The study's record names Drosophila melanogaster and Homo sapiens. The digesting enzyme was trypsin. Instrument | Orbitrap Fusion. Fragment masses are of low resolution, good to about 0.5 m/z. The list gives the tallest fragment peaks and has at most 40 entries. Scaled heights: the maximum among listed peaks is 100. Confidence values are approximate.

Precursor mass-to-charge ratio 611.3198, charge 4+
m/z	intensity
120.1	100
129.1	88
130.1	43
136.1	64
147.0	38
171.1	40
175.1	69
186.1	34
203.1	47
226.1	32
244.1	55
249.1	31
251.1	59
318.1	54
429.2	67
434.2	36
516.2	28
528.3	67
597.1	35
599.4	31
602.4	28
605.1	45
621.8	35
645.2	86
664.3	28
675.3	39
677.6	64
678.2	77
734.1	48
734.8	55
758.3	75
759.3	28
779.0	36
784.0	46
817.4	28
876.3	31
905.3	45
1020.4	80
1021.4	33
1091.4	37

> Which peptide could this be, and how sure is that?
IHVNYEFAHDQLVNSFVGKPK - firm, 99%

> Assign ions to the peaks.
120.1,immonium F
129.1,y1-H2O
678.2,b11^2
528.3,y5
429.2,y4
136.1,immonium Y
251.1,b2
244.1,y2
734.8,y13^2 or b12^2
784.0,b13^2
675.3,y6
147.0,y1
226.1,y2-H2O
876.3,y8

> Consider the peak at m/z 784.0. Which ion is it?
The ion at m/z 784.0 is b13^2, corresponding to the first 13 residues (IHVNYEFAHDQLV), charge 2+.